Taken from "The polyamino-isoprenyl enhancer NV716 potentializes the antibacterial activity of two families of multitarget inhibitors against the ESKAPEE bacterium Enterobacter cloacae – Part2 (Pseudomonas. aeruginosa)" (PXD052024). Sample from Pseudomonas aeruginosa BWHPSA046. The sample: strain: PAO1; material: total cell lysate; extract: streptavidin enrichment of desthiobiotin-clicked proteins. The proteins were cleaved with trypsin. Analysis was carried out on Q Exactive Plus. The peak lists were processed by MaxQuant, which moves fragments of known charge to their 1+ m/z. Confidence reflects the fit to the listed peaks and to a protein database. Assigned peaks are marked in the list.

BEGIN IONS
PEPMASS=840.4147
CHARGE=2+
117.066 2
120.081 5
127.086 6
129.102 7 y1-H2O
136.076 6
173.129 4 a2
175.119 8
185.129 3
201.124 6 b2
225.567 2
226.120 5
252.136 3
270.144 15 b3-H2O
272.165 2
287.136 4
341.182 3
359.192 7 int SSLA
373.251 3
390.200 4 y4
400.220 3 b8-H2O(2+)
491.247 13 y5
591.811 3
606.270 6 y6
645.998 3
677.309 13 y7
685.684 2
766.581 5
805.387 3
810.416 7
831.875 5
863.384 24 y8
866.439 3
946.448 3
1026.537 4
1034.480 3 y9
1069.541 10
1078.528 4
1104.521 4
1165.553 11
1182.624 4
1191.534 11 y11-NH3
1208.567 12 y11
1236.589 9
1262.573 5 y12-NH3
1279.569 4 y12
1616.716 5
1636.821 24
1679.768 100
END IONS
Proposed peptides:
* LSSLASSK(carb)WADTGGEK (fairly confident)
Formula: C71H114N20O27; Error: -0.8 ppm; Bonds covered: 9 of 15; From protein: Biosynthetic arginine decarboxylase (speA, Q9HUX1); Protein positions: 208-223; Neutral mass: 1678.815 Da